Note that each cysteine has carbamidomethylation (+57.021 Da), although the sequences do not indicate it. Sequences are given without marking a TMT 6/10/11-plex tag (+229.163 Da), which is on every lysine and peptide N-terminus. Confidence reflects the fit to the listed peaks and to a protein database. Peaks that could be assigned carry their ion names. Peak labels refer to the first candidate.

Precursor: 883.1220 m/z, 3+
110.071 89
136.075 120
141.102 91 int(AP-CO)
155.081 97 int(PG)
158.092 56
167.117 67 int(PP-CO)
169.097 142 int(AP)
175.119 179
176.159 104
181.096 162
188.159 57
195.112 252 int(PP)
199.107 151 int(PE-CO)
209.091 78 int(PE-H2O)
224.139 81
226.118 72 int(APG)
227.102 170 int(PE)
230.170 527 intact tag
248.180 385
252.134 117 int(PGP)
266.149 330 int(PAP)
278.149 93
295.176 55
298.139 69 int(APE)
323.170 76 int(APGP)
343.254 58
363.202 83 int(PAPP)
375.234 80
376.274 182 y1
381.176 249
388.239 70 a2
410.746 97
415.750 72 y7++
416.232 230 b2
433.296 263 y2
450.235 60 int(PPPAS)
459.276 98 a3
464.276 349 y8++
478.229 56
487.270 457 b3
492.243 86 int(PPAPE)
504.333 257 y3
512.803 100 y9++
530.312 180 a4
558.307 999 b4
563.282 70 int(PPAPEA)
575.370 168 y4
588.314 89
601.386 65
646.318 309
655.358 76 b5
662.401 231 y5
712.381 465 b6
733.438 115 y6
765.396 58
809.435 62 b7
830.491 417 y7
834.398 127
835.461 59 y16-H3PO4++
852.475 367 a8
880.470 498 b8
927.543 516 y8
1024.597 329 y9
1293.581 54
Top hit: GEAAPGPAPPAPEAT(ph)PPPASAAGK
Probability correct: 99%
Other contenders: nothing close
Modified residues: phosphorylation on T15 | Calculated monoisotopic mass: 2646.3460 Da | Share of listed intensity explained: 78% | Bonds covered: 16 of 23 | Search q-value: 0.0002 | Protein's organism: Homo sapiens | Observed mass: 2646.344 Da

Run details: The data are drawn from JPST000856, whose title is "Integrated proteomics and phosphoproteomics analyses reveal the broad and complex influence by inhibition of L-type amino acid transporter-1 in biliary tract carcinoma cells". Species sampled: Homo sapiens. Experimental condition: strain: KKU-213; material: biliary tract cancer cells; extract: IMAC phosphopeptide enrichment. Protease used: trypsin. Measurements were performed with Q Exactive as the instrument.